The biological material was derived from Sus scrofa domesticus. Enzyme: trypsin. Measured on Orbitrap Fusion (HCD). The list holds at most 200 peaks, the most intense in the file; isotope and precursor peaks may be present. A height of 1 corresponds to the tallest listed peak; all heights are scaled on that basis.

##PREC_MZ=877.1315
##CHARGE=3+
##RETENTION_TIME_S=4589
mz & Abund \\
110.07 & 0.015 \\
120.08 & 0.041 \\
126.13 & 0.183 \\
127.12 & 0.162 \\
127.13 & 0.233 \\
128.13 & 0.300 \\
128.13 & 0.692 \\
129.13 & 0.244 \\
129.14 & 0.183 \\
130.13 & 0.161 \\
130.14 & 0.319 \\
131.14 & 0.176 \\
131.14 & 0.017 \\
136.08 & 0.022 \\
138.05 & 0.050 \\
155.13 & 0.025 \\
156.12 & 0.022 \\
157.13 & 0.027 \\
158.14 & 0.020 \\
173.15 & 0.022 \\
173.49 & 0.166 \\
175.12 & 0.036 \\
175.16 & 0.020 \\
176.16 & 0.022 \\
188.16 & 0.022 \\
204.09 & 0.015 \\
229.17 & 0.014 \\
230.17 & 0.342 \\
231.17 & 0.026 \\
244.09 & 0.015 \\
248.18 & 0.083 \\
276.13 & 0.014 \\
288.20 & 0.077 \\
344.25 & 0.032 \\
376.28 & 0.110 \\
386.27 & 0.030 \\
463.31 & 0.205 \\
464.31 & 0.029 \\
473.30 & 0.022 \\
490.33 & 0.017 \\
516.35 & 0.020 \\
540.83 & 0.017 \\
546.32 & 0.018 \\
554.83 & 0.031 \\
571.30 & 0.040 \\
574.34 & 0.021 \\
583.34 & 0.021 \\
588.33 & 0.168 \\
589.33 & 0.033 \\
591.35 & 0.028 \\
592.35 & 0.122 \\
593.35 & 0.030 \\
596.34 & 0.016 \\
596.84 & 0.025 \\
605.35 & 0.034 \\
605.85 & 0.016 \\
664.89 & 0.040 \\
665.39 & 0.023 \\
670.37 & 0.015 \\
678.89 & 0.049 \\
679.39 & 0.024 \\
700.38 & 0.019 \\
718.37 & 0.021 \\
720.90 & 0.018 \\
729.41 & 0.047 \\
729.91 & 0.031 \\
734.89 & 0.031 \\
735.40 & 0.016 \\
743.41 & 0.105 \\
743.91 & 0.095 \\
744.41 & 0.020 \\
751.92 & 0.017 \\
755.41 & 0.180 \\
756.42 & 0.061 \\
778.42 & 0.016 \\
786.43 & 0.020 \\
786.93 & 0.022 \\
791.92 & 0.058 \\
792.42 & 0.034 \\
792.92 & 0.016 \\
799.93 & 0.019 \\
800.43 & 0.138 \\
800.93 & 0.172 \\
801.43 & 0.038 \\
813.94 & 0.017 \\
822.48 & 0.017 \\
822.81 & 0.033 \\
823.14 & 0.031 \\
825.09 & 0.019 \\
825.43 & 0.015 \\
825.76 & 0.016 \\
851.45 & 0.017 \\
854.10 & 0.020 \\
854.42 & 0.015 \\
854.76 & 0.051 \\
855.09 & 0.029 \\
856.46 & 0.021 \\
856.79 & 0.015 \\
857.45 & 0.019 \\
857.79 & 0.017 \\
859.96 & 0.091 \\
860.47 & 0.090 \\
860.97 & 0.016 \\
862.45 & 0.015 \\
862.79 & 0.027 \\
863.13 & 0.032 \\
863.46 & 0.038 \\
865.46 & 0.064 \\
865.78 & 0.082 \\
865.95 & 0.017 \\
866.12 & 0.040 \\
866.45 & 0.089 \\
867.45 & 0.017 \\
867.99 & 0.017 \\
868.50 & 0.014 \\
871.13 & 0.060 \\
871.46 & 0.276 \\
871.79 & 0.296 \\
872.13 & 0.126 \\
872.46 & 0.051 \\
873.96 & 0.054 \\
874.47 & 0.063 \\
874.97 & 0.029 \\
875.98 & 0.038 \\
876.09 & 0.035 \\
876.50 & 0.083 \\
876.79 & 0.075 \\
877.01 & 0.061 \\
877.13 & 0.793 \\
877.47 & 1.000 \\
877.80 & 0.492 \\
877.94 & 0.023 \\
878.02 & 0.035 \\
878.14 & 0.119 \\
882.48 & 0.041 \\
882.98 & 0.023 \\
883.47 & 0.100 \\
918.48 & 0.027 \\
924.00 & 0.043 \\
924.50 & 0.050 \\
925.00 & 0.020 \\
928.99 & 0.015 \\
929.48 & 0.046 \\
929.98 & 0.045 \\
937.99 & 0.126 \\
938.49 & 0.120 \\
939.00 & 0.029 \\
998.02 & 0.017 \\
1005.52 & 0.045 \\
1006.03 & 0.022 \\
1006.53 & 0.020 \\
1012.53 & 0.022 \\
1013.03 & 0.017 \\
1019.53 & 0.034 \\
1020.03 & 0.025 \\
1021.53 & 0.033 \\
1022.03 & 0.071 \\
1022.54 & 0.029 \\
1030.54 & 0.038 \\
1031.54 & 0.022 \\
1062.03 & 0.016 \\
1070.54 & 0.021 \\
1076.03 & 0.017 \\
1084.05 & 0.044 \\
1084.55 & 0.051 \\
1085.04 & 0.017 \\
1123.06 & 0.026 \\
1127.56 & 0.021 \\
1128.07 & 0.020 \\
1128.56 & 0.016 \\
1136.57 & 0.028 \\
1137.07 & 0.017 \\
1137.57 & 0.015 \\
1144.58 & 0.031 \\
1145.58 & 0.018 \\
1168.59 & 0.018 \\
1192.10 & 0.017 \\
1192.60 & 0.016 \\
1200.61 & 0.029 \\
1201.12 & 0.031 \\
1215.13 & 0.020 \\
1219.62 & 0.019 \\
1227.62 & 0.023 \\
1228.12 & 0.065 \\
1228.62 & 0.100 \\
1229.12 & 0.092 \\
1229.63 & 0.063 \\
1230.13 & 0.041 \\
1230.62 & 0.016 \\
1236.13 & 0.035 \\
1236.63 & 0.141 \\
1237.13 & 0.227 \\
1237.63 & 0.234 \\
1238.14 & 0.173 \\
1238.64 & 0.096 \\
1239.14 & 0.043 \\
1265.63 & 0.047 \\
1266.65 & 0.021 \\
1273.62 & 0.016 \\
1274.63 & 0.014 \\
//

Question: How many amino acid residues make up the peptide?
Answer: Residues: 15.

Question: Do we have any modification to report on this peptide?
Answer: Yes, this peptide has a TMT 6/10/11-plex tag on the N-terminus, a TMT 6/10/11-plex tag on K4 and a TMT 6/10/11-plex tag on K15.

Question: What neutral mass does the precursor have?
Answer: Take the m/z, subtract 1.00728, multiply what remains by 3, and you get 2628.373 Da.

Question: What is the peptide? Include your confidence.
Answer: (tmt)-RSDK(tmt)YTFENFQYESK(tmt)
P(correct): 99%

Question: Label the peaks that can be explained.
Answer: y1 376.28, y2 463.31, y3 592.35, y4 755.41, y5 883.47, y6 1030.54, y7 1144.58, y8 1273.62, y12++ 1021.53, b1 386.27, b2 473.30, b3 588.33, b5++ 554.83, b6++ 605.35, b7++ 678.89, b8++ 743.41, b9++ 800.43, b10++ 873.96, b11++ 937.99, b12++ 1019.53, b13++ 1084.05, b14++ 1127.56, y3-H2O 574.34, y5-H2O 865.46, y5-NH3 866.45, y6-H2O 1012.53, y13-NH3++ 1070.54, b3-NH3 571.30, b5-NH3++ 546.32, b6-H2O++ 596.34, b6-NH3++ 596.84, b7-NH3++ 670.37, b8-NH3++ 734.89, b9-NH3++ 791.92, b11-H2O++ 928.99, b11-NH3++ 929.48, prec-H2O+++ 871.13, prec-NH3+++ 871.46, prec+++ 877.13, EN internal 244.09, FQ internal 276.13, F immonium 120.08, Y immonium 136.08, intact tag 230.17, reporter 126.13, reporter 127.12, reporter 127.13, reporter 128.13, reporter 128.13, reporter 129.13, reporter 129.14, reporter 130.13, reporter 130.14, reporter 131.14, reporter 131.14, intact tag iso1 231.17, y2 iso1 464.31, b3 iso1 589.33, y3 iso1 593.35, b6++ iso1 605.85, b7++ iso1 679.39, b8-NH3++ iso1 735.40, b8++ iso1 743.91, b8++ iso2 744.41, y4 iso1 756.42, b9-NH3++ iso1 792.42, b9-NH3++ iso2 792.92, b9++ iso1 800.93, b9++ iso2 801.43, y5-NH3 iso1 867.45, prec-NH3+++ iso1 871.79, prec-NH3+++ iso2 872.13, prec-NH3+++ iso3 872.46, b10++ iso1 874.47, b10++ iso2 874.97, prec+++ iso1 877.47, prec+++ iso2 877.80, prec+++ iso3 878.14, b11-NH3++ iso1 929.98, b11++ iso1 938.49, b11++ iso2 939.00, b12++ iso1 1020.03, y12++ iso1 1022.03, y12++ iso2 1022.54, y6 iso1 1031.54, b13++ iso1 1084.55, b13++ iso2 1085.04, y7 iso1 1145.58, y8 iso1 1274.63

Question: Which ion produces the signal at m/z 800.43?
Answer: The ion b9++ accounts for m/z 800.43: the first 9 residues (RSDKYTFEN), charge 2+.

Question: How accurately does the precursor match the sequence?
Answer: Against the calculated m/z of 877.1337, the error is -2.5 ppm.

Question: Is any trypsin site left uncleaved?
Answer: 2 altogether: after R1 and K4.

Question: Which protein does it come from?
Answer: Myozenin 2 (A0A4X1V397), residues 64 to 78; number of other genes with the same peptide: 1.